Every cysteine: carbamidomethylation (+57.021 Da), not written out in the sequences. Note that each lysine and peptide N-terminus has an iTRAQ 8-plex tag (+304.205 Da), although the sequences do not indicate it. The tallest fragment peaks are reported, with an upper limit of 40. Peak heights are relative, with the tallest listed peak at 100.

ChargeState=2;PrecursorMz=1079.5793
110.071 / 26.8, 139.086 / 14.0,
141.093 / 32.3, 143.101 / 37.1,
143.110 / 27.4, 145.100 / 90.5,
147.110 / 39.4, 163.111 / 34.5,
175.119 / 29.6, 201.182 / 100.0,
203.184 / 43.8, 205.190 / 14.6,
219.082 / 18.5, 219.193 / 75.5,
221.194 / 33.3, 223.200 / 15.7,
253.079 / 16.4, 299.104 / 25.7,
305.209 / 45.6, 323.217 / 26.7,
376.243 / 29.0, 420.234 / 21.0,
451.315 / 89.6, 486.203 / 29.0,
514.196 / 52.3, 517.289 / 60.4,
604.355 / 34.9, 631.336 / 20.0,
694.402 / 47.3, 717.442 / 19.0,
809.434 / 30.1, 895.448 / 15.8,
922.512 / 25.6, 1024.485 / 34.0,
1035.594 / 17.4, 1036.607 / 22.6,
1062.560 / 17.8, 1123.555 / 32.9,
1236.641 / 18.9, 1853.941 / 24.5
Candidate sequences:
- PDNTYEVLIDNEK, high, 99%
PTMs: only the fixed ones | Formula: C81[13C]14H152N22[15N]2O32 | Precursor mass error: +1.2 ppm | Bonds covered: 9 of 12 | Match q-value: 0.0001 | Neutral mass: 2157.144 Da | Peptide ends: one end was not made by the enzyme | Order not fixed by the main ion series: P1-D2, T4-Y5, N11-E12
Peak annotations: 451.315 y1; 517.289 b2; 631.336 b3; 694.402 y3; 809.434 y4; 895.448 b5; 922.512 y5; 1024.485 b6; 1035.594 y6; 1123.555 b7; 1236.641 b8

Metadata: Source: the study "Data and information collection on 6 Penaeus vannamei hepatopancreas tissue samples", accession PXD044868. Sample: Penaeus vannamei. Recorded for this sample: material: hepatopancreas; treatment: white spot syndrome virus infection; time: 12 h post infection. Protein cleavage by trypsin. Instrument | Q Exactive HF.